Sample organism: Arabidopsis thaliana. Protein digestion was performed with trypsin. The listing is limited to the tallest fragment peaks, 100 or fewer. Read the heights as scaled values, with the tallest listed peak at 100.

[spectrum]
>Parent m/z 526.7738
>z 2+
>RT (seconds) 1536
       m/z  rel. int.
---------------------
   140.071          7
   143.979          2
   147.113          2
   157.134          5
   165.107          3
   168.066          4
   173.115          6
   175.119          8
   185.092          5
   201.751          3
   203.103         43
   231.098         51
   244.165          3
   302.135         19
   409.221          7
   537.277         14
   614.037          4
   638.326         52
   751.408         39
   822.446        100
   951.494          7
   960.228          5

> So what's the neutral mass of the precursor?
A neutral mass of 1051.533 Da follows from (m/z − 1.00728) × 2.

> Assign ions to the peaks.
175.119 = y1, 409.221 = y3, 537.277 = y4, 638.326 = y5, 751.408 = y6, 822.446 = y7, 951.494 = y8, 231.098 = b2, 302.135 = b3, 203.103 = a2

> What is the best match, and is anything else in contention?
TEALTQSFR (confidence 99%)

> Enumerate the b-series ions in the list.
b2 and b3.

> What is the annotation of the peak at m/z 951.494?
It is y8 at m/z 951.494: the last 8 residues (EALTQSFR), charge 1+.

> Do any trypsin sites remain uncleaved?
It has none.